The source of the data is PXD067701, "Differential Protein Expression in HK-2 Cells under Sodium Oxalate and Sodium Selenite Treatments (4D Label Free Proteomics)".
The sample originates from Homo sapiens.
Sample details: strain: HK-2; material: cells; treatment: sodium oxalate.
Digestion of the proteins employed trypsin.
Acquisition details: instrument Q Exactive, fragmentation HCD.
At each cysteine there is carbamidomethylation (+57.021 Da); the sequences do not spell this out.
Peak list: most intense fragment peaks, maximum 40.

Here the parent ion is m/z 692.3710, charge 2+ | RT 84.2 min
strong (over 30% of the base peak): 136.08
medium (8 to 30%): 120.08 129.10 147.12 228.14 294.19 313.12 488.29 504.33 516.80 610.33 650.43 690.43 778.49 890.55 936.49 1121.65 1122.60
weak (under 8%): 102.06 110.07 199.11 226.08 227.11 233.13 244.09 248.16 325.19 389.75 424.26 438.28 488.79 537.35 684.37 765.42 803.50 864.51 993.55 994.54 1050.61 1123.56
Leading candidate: ENSYSISVPIFK
Assignment confidence: 99%
Next best: -
Theoretical neutral mass: 1382.7082 Da; Explained intensity: 49%; Bond coverage: 5 of 11; Protein match: Vigilin (HDLBP, Q00341); Taxon: Homo sapiens; Residues whose order the peaks leave open: E1-Y4, S5-I6, S7-V8, P9-I10
Fragment assignments:
102.06 a1
120.08 F immonium
129.10 y1-18
136.08 Y immonium
147.12 y1
226.08 b2-18
294.19 y2
313.12 b3-18
504.33 y4
690.43 y6
890.55 y8